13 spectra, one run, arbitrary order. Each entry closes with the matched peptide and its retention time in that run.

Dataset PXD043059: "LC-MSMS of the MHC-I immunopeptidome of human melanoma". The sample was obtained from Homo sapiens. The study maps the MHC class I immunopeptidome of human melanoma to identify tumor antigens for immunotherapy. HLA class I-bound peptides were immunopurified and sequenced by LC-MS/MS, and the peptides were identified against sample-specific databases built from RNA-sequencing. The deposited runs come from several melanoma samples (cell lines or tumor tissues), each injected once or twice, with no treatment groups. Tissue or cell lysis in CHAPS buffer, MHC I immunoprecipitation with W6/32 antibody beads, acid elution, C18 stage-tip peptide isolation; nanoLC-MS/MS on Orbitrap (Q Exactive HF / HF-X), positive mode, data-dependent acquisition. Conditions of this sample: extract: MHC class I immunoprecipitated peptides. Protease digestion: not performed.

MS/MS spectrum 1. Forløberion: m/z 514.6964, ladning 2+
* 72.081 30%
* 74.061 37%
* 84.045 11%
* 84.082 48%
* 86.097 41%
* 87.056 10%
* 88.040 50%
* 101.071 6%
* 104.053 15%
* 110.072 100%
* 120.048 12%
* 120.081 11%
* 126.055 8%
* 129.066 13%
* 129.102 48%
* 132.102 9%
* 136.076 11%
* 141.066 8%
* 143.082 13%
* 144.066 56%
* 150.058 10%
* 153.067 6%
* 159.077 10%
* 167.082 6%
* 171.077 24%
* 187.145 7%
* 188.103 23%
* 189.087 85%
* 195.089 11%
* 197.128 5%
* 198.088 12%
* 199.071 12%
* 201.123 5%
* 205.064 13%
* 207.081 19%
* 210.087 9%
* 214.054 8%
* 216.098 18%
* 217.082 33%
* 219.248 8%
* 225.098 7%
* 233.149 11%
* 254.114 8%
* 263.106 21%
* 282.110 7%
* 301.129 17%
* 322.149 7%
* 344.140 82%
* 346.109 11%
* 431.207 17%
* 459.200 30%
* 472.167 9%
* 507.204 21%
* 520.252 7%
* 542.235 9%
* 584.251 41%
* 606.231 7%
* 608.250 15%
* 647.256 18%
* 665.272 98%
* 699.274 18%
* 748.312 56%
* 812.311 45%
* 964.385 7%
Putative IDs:
1. DTM[+15.9949]GTYHGM, probability 99%
Fragment ions: imm(T) 74.06, a1 88.04, imm(M) 104.05, imm(H) 110.07, imm(Y) 136.08, internal GT-H2O 141.07, y1 150.06, internal GT 159.08, a2 189.09, internal HG 195.09, b2-H2O 199.07, internal M[+15.9949]G 205.06, y2 207.08, b2 217.08, internal YH 301.13, y3 344.14, b3-H2O 346.11, internal GTYH 459.20, y4 507.20, y5 608.25, y6-H2O 647.26, y6 665.27, y7-CH4SO 748.31, y7 812.31
Elution time: 34.7 minutes

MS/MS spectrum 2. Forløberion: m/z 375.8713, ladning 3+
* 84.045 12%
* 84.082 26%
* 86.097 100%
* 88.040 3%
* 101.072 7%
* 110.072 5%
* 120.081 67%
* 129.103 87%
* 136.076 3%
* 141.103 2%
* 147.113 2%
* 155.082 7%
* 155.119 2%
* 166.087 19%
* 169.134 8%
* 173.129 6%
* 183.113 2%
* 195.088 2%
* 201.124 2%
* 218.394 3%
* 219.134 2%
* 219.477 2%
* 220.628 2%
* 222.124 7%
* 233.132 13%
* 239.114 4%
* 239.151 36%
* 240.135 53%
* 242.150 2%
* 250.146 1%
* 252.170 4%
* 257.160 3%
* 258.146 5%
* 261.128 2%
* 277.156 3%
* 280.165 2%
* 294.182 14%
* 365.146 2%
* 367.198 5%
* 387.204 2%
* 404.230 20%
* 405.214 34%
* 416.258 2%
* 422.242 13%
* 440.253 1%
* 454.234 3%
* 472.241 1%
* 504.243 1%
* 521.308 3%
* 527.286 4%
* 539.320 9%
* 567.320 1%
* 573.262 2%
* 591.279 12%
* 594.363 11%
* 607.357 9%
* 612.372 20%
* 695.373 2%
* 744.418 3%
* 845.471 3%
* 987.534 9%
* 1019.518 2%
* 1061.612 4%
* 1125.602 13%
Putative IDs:
1. M[+15.9949]IKDSIQKF, probability 99%
Fragment ions: imm(Q-NH3) 84.05, imm(K-NH3) 84.08, imm(L/I) 86.10, imm(D) 88.04, imm(Q) 101.07, imm(F) 120.08, y1 166.09, a2 233.13, b2 261.13, y2-NH3 277.16, y2 294.18, y3-H2O 404.23, y3-NH3 405.21, y3 422.24, b4-CH4SO 440.25, b8-NH3++ 472.24, b4 504.24, b5-CH4SO 527.29, b5-H2O 573.26, b5 591.28, p 1125.60
Elution time: 46.3 minutes

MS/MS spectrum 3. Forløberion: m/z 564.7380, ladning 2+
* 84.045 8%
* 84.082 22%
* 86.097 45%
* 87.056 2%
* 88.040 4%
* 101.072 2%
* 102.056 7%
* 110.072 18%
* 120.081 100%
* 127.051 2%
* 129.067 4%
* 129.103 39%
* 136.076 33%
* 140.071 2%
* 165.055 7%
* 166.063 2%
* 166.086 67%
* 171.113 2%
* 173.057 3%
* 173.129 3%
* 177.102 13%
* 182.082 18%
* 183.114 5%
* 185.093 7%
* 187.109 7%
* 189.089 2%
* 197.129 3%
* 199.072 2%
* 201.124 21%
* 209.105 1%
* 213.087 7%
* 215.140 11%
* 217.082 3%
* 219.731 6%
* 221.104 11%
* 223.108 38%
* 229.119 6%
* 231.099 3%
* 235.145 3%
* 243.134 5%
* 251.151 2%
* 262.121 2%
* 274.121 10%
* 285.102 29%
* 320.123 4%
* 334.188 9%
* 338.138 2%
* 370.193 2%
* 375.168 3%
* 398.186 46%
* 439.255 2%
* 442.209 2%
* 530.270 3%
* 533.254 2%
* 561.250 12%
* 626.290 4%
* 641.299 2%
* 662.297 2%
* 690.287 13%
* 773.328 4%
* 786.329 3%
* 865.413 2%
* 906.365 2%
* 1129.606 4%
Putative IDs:
1. M[+15.9949]HIYETDGF, probability 99%
Fragment ions: imm(E-H2O) 84.05, imm(L/I) 86.10, imm(D) 88.04, imm(E) 102.06, imm(H) 110.07, imm(F) 120.08, imm(Y) 136.08, y1 166.09, internal DG 173.06, internal TD-CO 189.09, internal TD-H2O 199.07, internal ET-H2O 213.09, internal TD 217.08, b2-CH4SO 221.10, y2 223.11, internal ET 231.10, internal HI 251.15, b2 285.10, y3-H2O 320.12, b3-CH4SO 334.19, y3 338.14, a3 370.19, b3 398.19, a4 533.25, b4 561.25, b5-CH4SO 626.29, a5 662.30, b5 690.29, b6-H2O 773.33, b7 906.37
Elution time: 56.4 minutes

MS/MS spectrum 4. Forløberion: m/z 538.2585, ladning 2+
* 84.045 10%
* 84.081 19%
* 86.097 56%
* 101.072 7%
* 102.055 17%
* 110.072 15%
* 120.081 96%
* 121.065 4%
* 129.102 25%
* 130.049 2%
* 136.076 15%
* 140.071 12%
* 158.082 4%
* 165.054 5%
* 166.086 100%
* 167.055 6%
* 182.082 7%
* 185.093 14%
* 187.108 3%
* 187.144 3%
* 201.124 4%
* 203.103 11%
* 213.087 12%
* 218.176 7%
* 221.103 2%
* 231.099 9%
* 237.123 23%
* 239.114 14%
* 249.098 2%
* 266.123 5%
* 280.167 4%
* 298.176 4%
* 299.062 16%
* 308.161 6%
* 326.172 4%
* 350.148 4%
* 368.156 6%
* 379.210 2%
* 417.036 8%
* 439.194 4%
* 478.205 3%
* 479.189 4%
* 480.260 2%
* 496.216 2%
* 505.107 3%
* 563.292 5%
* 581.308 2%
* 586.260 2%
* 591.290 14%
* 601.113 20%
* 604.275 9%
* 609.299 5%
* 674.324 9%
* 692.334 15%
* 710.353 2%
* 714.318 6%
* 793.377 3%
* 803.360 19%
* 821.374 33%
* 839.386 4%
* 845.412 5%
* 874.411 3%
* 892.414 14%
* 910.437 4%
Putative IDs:
1. ETIQHTEAF, probability 99%
Fragment ions: imm(E-H2O) 84.05, imm(L/I) 86.10, imm(Q) 101.07, a1 102.06, imm(H) 110.07, imm(F) 120.08, y1 166.09, a2 203.10, b2-H2O 213.09, internal HT-H2O 221.10, b2 231.10, y2 237.12, internal HT 239.11, internal QH 266.12, b3-H2O 326.17, internal HTE-H2O 350.15, internal HTE 368.16, internal IQH 379.21, internal HTEA 439.19, internal TIQH 480.26, internal QHTE 496.22, a5 581.31, y5-H2O 586.26, b5-H2O 591.29, y5 604.28, b5 609.30, b6-H2O 692.33, b6 710.35, y6-H2O 714.32, b7-H2O 821.37, b7 839.39, y7 845.41, b8-H2O 892.41, b8 910.44
Elution time: 47.0 minutes

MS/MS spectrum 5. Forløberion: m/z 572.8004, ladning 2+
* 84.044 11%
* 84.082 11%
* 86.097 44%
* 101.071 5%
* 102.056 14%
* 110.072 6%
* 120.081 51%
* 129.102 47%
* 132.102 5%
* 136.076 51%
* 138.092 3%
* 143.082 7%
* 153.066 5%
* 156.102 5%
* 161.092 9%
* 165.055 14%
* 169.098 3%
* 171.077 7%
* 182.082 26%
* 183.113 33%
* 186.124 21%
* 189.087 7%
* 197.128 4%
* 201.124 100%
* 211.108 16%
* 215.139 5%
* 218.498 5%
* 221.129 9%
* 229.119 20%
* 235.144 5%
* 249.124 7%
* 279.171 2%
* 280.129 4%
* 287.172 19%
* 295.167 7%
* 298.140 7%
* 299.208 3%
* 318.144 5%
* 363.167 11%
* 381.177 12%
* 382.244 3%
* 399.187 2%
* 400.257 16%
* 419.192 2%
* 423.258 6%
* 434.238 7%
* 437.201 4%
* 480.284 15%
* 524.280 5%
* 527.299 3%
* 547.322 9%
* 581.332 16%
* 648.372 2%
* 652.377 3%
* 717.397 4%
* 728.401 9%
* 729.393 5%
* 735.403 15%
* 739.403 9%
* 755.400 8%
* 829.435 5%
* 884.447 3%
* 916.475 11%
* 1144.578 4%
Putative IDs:
1. EVSTFTGKLY, probability 99%
Fragment ions: imm(E-H2O) 84.04, imm(K-NH3) 84.08, imm(L/I) 86.10, a1 102.06, imm(F) 120.08, imm(Y) 136.08, internal ST-CO 161.09, internal ST-H2O 171.08, y1 182.08, internal GK 186.12, internal ST 189.09, a2 201.12, b2-H2O 211.11, internal TF-CO 221.13, b2 229.12, internal TF 249.12, internal TGK 287.17, y2 295.17, b3-H2O 298.14, internal GKL 299.21, b4-H2O 399.19, internal TGKL 400.26, y3 423.26, internal FTGK 434.24, y4 480.28, y5 581.33, y6 728.40, y8 916.48
Elution time: 66.3 minutes

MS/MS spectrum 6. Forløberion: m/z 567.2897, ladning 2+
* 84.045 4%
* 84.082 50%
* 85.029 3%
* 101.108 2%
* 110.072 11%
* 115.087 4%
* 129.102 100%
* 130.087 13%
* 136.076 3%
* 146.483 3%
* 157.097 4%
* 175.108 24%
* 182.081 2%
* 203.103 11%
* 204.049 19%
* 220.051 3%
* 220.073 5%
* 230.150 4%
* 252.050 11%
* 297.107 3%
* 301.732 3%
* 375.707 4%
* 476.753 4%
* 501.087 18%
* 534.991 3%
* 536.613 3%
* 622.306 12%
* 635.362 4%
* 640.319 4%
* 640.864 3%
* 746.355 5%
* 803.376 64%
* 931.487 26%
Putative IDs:
1. TTKGGRHVDY, probability 99%
Fragment ions: imm(K-NH3) 84.08, imm(K) 101.11, imm(H) 110.07, imm(Y) 136.08, a2 175.11, y1 182.08, b2 203.10, y2 297.11, b9++ 476.75, y6 746.36, y7 803.38, y8 931.49
Elution time: 15.9 minutes

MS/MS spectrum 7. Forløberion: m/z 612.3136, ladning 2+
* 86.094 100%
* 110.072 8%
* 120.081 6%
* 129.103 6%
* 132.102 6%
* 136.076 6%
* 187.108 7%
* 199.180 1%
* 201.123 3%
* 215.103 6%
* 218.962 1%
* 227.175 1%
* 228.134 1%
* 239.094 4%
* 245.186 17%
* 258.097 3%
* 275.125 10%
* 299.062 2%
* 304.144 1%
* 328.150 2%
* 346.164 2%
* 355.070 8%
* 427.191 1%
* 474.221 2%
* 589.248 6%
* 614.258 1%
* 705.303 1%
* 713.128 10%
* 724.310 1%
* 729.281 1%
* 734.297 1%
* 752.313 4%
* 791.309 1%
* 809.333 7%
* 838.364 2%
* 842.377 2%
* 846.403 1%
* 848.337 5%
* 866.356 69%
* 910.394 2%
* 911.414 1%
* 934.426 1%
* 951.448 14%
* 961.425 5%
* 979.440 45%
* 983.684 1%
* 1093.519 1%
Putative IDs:
1. HHAQDYGGLLL, probability 99%
Fragment ions: imm(H) 110.07, y1 132.10, imm(Y) 136.08, y2-H2O 227.18, internal GGL 228.13, y2 245.19, b2 275.13, b3-H2O 328.15, b3 346.16, b4 474.22, b5 589.25, b6-H2O 734.30, b6 752.31, b7 809.33, a8 838.36, b8-H2O 848.34, b8 866.36, a9 951.45, b9-H2O 961.43, b9 979.44
Elution time: 68.1 minutes

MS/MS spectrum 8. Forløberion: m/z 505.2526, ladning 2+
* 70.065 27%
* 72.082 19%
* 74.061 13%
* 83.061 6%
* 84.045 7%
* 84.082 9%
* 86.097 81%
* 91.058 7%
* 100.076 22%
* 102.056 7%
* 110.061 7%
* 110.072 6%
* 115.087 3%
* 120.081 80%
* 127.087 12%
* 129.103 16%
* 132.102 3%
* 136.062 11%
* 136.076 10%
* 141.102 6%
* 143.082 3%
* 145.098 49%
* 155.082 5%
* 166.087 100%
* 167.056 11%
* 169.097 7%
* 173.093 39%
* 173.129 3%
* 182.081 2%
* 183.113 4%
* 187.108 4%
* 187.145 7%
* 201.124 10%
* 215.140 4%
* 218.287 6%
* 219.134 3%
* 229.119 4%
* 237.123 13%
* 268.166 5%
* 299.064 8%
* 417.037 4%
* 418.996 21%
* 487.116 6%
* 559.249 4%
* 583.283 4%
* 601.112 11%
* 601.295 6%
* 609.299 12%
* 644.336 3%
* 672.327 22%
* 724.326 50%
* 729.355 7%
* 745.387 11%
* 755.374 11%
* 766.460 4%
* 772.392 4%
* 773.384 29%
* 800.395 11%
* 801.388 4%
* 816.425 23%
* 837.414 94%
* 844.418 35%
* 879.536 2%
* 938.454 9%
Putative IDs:
1. ATIDRDTAF, probability 99%
Fragment ions: imm(T) 74.06, imm(L/I) 86.10, imm(F) 120.08, a2 145.10, b2-H2O 155.08, y1 166.09, b2 173.09, internal TI-CO 187.15, internal ID-CO 201.12, internal TI 215.14, internal ID 229.12, y2 237.12, b3-H2O 268.17, y5 609.30, a6 644.34, b6 672.33, y6 724.33, a7 745.39, b7-H2O 755.37, b7 773.38, a8 816.43, y7 837.41, b8 844.42, y8 938.45
Elution time: 49.7 minutes

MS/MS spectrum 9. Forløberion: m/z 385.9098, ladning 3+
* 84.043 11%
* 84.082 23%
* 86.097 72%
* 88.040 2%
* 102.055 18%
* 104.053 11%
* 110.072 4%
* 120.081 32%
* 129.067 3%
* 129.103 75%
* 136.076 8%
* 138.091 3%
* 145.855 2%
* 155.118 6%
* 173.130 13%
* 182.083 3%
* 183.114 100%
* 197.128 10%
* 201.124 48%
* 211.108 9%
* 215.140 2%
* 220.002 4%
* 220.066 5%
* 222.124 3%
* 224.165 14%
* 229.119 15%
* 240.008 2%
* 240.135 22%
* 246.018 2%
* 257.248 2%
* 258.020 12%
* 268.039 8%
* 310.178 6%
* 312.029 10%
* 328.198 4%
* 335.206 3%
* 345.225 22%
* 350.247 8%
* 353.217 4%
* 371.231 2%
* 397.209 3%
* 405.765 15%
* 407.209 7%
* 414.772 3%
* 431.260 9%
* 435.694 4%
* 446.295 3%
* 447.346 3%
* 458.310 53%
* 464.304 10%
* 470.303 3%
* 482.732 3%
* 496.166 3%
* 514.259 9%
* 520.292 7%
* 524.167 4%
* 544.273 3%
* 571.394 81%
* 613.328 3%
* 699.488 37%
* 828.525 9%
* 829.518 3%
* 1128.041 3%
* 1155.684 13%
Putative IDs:
1. EVVEKLIRGL, probability 99%
Fragment ions: imm(K-NH3) 84.08, imm(L/I) 86.10, a1 102.06, a2 201.12, b2-H2O 211.11, b2 229.12, b3-H2O 310.18, y3-NH3 328.20, y3 345.23, y6++ 350.25, internal EKL-H2O 353.22, internal EKL 371.23, y7-H2O++ 405.77, y7++ 414.77, y4 458.31, y8++ 464.30, y5 571.39, y6 699.49, y7 828.53
Elution time: 73.9 minutes

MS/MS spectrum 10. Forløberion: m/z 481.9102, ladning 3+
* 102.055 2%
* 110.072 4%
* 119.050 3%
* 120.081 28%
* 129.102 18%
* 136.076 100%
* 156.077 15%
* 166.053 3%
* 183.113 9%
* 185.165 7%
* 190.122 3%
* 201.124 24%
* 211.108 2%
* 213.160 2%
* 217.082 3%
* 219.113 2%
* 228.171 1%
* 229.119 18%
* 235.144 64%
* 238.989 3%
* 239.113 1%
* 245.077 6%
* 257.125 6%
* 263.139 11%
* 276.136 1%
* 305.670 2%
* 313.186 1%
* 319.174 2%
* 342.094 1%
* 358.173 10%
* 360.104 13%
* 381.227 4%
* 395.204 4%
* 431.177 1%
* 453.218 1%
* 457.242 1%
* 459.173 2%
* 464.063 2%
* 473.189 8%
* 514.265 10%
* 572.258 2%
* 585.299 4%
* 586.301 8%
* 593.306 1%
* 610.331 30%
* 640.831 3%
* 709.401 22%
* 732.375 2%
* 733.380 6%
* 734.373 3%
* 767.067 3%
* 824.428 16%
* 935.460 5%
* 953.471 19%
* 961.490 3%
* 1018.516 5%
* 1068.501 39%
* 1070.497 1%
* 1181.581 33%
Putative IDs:
1. YVIDEDVKSGRY, probability 99%
Fragment ions: imm(E) 102.06, imm(Y) 136.08, internal VI-CO 185.17, internal ID-CO 201.12, internal VI 213.16, internal DE-CO 217.08, internal VK 228.17, internal ID 229.12, a2 235.14, internal DE 245.08, b2 263.14, y5++ 305.67, internal DED-H2O 342.09, internal DED 360.10, y3 395.20, internal DEDV 459.17, internal IDED 473.19, y5-NH3 593.31, y5 610.33, y11++ 640.83, y6 709.40, y7 824.43, y8-H2O 935.46, y8 953.47, y9 1068.50, y10 1181.58
Elution time: 52.0 minutes

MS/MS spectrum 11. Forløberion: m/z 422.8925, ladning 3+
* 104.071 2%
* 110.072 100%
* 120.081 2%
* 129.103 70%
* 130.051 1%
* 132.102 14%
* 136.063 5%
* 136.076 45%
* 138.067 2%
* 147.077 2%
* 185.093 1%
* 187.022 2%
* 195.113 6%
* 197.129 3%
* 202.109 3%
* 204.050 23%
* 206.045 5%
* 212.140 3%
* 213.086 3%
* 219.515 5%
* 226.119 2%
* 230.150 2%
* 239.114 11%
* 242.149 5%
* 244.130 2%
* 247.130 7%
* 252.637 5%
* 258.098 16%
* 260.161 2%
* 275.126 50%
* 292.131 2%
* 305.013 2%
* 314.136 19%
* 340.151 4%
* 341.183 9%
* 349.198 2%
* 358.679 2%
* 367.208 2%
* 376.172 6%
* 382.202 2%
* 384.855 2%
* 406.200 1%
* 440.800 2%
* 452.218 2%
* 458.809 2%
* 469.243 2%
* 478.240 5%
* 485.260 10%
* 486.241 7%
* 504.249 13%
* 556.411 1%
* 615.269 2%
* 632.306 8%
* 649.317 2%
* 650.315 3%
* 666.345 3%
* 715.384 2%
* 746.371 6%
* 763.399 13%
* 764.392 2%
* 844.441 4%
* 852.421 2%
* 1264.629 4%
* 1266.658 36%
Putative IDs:
1. HHTKPDKYQL, probability 99%
Fragment ions: imm(H) 110.07, y1 132.10, imm(Y) 136.08, b2++ 138.07, internal PD-CO 185.09, internal TK-H2O 212.14, internal PD 213.09, internal TK 230.15, internal HT 239.11, y2-H2O 242.15, internal DK 244.13, a2 247.13, b4++ 252.64, y2 260.16, b2 275.13, internal YQ 292.13, internal KPD 341.18, internal HTK-H2O 349.20, b6++ 358.68, internal HTK 367.21, b3 376.17, y6++ 382.20, y3-NH3 406.20, internal PDKY 504.25, internal PDKYQ 632.31, y5-NH3 649.32, y5 666.35, y6-NH3 746.37, y6 763.40, b7 844.44, p 1266.66
Elution time: 24.1 minutes

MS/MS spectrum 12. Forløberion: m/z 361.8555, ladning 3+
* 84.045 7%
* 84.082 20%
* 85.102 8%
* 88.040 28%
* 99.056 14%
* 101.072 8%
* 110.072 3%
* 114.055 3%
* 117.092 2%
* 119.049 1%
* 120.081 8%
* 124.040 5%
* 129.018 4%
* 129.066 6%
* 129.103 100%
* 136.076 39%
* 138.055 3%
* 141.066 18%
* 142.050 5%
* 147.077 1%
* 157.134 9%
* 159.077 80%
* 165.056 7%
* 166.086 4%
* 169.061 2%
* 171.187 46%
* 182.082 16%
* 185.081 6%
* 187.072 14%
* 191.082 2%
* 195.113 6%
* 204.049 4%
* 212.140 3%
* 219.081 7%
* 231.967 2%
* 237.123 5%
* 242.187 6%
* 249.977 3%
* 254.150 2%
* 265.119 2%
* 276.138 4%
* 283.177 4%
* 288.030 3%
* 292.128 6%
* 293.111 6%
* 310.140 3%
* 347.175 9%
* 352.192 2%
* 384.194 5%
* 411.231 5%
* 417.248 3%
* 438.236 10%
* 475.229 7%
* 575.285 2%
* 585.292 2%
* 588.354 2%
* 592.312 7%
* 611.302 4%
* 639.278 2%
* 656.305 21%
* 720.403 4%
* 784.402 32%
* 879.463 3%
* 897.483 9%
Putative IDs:
1. DALKAM[+15.9949]KQY, probability 99%
Fragment ions: imm(Q-NH3) 84.05, imm(K-NH3) 84.08, a1 88.04, imm(Q) 101.07, imm(Y) 136.08, a2 159.08, b2-H2O 169.06, y1 182.08, b2 187.07, internal AM[+15.9949] 219.08, internal LK 242.19, internal M[+15.9949]K 276.14, y2-H2O 292.13, y2-NH3 293.11, y2 310.14, internal KAM[+15.9949] 347.18, y6-NH3++ 384.19, b4-NH3 411.23, y3 438.24, y5-CH4SO 592.31, y5-NH3 639.28, y5 656.31, y6-CH4SO 720.40, y6 784.40, y7 897.48
Elution time: 29.6 minutes

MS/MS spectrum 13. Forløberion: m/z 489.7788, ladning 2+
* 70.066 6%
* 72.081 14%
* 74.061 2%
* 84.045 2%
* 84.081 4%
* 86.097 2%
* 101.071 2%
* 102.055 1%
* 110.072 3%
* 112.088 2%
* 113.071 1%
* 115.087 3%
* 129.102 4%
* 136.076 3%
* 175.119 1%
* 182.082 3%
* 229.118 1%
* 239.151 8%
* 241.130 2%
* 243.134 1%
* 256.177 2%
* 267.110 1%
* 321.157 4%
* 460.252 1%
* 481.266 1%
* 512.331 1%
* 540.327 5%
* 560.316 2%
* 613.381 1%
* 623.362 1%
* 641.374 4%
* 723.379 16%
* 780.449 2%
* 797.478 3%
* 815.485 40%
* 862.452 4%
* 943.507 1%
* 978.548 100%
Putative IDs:
1. VRGGGLTRY, probability 99%
Fragment ions: imm(V) 72.08, imm(T) 74.06, imm(L/I) 86.10, imm(R-NH3) 112.09, imm(Y) 136.08, y1 182.08, b2-NH3 239.15, b2 256.18, y2-NH3 321.16, p-NH3++ 481.27, a6 512.33, b6 540.33, a7 613.38, b7-H2O 623.36, b7 641.37, y7 723.38, b8-NH3 780.45, b8 797.48, y8-NH3 862.45, p 978.55
Elution time: 35.2 minutes